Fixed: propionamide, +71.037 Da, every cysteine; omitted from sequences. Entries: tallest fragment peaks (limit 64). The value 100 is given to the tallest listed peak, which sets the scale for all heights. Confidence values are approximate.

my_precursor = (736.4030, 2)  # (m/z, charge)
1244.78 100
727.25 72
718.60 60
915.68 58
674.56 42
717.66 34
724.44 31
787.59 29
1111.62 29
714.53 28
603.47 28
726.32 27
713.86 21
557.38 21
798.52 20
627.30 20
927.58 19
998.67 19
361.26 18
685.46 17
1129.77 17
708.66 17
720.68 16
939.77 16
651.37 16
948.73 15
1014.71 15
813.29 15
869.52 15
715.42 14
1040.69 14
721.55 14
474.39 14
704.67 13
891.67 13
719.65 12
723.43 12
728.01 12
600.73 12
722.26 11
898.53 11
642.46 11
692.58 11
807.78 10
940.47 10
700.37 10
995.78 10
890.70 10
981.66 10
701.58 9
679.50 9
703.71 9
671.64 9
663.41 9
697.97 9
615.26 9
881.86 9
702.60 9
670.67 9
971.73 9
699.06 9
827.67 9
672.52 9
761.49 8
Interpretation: NIDDVQLAEITIK, probability 0.99
Mods: none | Elemental formula: C64H110N16O23 | Calculated mass: 1470.7930 Da | Precursor mass error: -1.0 ppm | Explained intensity: 43% | Bonds covered: 10 of 12 | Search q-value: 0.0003 | Protein's organism: Clostridioides difficile | Order taken from the database: T11-K13
Interpreted peaks: 361.26: y3 | 474.39: y4 | 557.38: b5 | 603.47: y5 | 674.56: y6 | 679.50: y12(2+) | 685.46: b6 | 727.25: precursor-H2O(2+) | 787.59: y7 | 798.52: b7 | 869.52: b8 | 915.68: y8 | 998.67: b9 | 1014.71: y9 | 1111.62: b10 | 1129.77: y10 | 1244.78: y11

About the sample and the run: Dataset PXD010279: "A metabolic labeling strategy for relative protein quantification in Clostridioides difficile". Sample species: Clostridioides difficile 630. Experimental condition: strain: 630Δerm; material: cells; extract: cytosolic protein fraction; medium: brain heart infusion (BHI) complex medium; time: late exponential phase; internal standard: 15N-labelled cells grown on 15N-CDCM. Proteolysis: trypsin. Instrument and fragmentation method: LTQ Orbitrap Velos, CID. Fragment tolerance: 0.5 m/z.